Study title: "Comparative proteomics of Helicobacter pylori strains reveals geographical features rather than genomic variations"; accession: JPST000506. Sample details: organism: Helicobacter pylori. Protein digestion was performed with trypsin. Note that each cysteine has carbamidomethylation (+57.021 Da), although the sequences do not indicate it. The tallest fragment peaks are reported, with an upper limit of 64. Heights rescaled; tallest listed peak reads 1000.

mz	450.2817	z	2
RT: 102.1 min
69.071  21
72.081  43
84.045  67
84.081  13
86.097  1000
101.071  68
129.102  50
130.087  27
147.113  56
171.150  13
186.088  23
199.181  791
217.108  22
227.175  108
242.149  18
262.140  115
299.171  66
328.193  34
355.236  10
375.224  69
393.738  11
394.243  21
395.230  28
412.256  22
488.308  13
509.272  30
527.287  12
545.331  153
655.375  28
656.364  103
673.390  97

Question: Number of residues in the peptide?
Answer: Residue count: 8.

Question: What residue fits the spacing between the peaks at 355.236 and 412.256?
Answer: Gap: 57.020 | Match: glycine (G) | Residue mass: 57.021

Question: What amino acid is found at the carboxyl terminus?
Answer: K = lysine.

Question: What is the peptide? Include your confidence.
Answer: LIQGLLDK
Confidence in the match: confident

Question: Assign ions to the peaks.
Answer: 84.045: imm Q-NH3, 84.081: imm K-NH3, 86.097: imm L/I, 101.071: imm Q, 129.102: y1-H2O, 130.087: y1-NH3, 147.113: y1, 186.088: internal-QG, 199.181: a2, 227.175: b2, 242.149: internal-IQ, 262.140: y2, 299.171: internal-IQG, 328.193: y6-H2O^2, 355.236: b3, 375.224: y3, 393.738: y7^2, 394.243: b4-H2O, 395.230: b4-NH3, 412.256: b4, 488.308: y4, 545.331: y5, 655.375: y6-H2O, 656.364: y6-NH3, 673.390: y6